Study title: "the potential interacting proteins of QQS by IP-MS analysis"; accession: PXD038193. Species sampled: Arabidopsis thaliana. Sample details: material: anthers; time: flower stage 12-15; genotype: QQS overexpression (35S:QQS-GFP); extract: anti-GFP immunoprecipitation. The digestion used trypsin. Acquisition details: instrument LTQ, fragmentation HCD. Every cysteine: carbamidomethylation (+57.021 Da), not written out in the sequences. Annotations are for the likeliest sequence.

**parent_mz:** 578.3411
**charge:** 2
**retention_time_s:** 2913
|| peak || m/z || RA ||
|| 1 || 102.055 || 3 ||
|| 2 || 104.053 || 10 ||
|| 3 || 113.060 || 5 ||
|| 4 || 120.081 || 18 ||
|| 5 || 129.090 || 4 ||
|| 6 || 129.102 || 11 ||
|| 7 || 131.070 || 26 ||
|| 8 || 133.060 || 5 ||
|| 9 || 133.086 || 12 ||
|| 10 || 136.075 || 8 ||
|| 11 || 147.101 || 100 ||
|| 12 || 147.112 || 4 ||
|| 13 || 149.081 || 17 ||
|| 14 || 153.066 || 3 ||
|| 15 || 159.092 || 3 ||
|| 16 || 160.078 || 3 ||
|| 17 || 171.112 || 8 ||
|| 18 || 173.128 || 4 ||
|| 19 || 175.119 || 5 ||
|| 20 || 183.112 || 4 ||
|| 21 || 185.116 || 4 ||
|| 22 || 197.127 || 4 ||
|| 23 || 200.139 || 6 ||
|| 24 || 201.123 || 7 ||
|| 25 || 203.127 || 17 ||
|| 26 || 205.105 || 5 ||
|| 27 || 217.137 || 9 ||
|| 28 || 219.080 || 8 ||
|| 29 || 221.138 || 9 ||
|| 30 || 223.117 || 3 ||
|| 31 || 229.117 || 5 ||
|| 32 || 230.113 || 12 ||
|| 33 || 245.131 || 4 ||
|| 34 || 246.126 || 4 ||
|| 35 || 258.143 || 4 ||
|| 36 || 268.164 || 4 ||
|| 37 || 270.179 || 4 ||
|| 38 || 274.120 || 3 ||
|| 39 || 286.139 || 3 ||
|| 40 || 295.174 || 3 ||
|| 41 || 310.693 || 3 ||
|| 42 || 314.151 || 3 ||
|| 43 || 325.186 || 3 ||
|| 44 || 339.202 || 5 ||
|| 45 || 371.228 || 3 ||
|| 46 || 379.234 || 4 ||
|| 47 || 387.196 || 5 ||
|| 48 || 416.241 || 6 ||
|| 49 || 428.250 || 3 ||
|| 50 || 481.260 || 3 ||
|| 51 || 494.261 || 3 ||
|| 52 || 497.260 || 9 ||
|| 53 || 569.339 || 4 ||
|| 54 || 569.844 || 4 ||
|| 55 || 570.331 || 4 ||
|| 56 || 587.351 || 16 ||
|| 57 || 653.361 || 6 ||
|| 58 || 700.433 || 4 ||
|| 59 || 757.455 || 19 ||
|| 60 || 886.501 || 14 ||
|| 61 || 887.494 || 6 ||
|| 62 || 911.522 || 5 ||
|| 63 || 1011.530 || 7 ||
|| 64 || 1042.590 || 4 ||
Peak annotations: 102.055: E immonium, 171.112: b2, 175.119: y1, 270.179: b3, 379.234: y7++, 570.331: y5-NH3, 587.351: y5, 700.433: y6, 757.455: y7, 886.501: y8, 1042.590: y10
Peptide matches:
1) LGVEGIGEILR - 0.99
PTMs: none
Elemental formula: C51H90N14O16
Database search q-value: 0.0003
Measured neutral mass: 1154.668 Da
Residues whose order the peaks leave open: G7-L10